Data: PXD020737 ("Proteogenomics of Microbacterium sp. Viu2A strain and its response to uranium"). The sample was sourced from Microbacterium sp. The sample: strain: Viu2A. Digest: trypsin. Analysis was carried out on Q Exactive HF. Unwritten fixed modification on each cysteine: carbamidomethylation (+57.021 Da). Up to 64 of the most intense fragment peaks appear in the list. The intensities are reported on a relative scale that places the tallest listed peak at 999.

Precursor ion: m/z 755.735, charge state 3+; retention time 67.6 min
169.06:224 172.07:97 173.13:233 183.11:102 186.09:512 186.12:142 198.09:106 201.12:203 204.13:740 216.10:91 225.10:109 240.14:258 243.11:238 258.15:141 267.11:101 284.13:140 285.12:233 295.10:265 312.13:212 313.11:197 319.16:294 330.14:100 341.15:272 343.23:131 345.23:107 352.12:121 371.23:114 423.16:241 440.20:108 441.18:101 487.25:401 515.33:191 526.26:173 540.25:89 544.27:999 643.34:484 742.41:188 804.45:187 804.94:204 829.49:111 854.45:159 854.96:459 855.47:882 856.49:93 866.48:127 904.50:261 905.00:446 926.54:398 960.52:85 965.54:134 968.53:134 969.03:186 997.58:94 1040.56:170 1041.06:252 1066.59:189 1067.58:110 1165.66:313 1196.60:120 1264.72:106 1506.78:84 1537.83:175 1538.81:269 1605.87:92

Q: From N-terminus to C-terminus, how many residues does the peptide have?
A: Residue count: 23.

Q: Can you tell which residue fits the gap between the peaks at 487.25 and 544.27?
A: For a gap of 57.02, the match is glycine (G), with residue mass 57.02.

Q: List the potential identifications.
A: ANGSQVTVGVRPEDIVVGPADGK (0.99)

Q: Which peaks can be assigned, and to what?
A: {"b2-NH3": 169.06, "int. NG": 172.07, "b2": 186.09, "y2-H2O": 186.12, "int. SQ-H2O": 198.09, "y2": 204.13, "int. SQ": 216.10, "b3-H2O": 225.10, "b3": 243.11, "int. PAD": 284.13, "b4-H2O": 312.13, "b4-NH3": 313.11, "y3": 319.16, "b4": 330.14, "int. GPAD": 341.15, "b5-NH3": 441.18, "y5": 487.25, "y6-H2O": 526.26, "b6-NH3": 540.25, "y6": 544.27, "y7": 643.34, "y8": 742.41, "y16²⁺": 804.45, "y16²⁺ iso1": 804.94, "y17²⁺": 854.96, "y17²⁺ iso1": 855.47, "y18²⁺": 904.50, "y18²⁺ iso1": 905.00, "y19²⁺": 968.53, "y19²⁺ iso1": 969.03, "y21²⁺": 1040.56, "y21²⁺ iso1": 1041.06, "y12": 1196.60}
Apparently also in the isolation window: VTGLVEKPAQEDAPSNLAVIGR (3+), giving b2 201.12, b3 258.15, y3 345.23, b4 371.23, y5 515.33, y8 829.49, y9 926.54, y10 997.58